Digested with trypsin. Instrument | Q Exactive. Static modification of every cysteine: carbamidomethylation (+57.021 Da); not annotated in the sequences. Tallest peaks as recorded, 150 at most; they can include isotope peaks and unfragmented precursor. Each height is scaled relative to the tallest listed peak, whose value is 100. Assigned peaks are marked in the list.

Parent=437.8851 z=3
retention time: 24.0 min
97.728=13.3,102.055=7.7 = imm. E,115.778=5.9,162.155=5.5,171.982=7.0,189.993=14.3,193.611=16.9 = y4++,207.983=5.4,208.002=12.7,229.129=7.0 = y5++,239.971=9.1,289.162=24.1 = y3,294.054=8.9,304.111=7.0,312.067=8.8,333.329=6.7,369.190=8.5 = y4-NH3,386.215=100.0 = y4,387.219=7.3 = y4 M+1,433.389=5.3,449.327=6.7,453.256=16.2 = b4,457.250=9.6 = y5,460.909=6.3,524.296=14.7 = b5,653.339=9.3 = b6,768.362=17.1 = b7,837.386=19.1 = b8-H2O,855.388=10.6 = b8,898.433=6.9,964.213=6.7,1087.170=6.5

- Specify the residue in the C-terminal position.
  Residue: arginine (R).

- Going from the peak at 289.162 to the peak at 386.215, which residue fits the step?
  The separation is 97.053, consistent with proline (P) at residue mass 97.053.

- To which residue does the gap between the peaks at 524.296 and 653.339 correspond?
  The gap comes to 129.043. The residue that fits is glutamate (E), residue mass 129.043.

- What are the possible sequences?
    RPQAAEDSAPGGR	99%

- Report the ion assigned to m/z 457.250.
  At m/z 457.250: y5, corresponding to the last 5 residues (APGGR), charge 1+.